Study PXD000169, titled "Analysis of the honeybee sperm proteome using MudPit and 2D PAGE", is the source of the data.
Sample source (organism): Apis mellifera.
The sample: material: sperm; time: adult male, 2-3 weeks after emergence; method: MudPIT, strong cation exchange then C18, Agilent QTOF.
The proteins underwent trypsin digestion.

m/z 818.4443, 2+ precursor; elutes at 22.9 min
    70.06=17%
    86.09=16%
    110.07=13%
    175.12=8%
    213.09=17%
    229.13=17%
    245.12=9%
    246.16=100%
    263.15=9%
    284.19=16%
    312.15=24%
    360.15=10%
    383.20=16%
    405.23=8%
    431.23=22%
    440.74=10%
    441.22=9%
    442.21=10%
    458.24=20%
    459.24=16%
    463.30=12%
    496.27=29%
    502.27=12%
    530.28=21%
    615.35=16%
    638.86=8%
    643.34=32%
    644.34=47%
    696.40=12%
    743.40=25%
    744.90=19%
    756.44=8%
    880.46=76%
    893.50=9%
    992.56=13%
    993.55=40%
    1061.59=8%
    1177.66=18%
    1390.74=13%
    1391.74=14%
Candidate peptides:
- FPDVALIHVSVPDAR (99%)
Modified residues: none
Monoisotopic mass: 1634.8780 Da
Precursor mass error: -2.4 ppm
Intensity explained: 93%
Cleavages seen: 12 of 14
Species: Apis mellifera
Measured neutral mass: 1634.874 Da
Order not fixed by the main ion series: S10-V11, P12-D13
Assignments: 70.06 Imm-P, 86.09 Imm-L/I, 110.07 Imm-H, 175.12 y1, 213.09 int(PD), 229.13 y2-NH3, 245.12 b2, 246.16 y2, 284.19 int(VAL), 312.15 int(PDV), 360.15 b3, 431.23 a4, 440.74 y8^2, 441.22 b4-H2O, 458.24 y4, 459.24 b4, 463.30 int(LIHV), 496.27 int(PDVAL), 530.28 b5, 615.35 a6, 638.86 y12^2, 643.34 b6, 644.34 y6, 696.40 y13^2, 743.40 y7, 744.90 y14^2, 756.44 b7, 880.46 y8, 893.50 b8, 992.56 b9, 993.55 y9, 1061.59 b10-H2O, 1177.66 y11, 1390.74 b13, 1391.74 y13